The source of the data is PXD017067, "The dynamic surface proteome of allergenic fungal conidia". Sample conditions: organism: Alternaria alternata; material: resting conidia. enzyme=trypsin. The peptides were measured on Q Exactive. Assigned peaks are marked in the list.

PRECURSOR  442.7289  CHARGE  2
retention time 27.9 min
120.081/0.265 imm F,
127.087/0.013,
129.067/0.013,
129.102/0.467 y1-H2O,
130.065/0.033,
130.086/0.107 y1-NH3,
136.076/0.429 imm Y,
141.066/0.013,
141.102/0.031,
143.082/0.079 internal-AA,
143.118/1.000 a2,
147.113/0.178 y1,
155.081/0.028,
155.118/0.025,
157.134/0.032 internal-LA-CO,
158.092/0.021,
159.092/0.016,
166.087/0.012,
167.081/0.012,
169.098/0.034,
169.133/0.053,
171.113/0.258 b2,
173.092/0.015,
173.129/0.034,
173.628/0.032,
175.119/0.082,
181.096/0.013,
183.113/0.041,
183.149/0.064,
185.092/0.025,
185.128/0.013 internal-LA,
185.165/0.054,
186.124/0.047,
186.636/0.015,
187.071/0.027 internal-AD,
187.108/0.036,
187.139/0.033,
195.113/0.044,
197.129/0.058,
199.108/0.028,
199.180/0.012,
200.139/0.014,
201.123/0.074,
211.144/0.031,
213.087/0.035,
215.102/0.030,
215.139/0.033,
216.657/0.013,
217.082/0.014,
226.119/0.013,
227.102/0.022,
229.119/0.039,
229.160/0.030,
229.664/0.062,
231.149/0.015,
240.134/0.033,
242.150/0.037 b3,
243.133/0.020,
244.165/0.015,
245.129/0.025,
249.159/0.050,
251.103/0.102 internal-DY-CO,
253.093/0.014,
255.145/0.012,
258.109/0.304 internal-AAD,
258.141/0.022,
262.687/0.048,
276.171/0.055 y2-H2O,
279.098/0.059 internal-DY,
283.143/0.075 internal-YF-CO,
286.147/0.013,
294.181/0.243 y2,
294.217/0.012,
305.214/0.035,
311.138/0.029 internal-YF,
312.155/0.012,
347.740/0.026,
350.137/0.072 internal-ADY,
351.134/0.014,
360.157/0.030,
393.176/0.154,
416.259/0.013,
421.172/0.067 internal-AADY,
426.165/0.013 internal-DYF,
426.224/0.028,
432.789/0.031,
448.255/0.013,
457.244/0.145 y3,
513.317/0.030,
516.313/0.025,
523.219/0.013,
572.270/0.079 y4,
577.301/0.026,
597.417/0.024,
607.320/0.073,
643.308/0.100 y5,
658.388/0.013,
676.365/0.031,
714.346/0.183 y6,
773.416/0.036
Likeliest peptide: GLAADYFK (0.99)
Chemical formula: C42H61N9O12; Precursor error: -0.8 ppm; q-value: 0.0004; Measured neutral mass: 883.443 Da; Residues the ladder does not order: G1-L2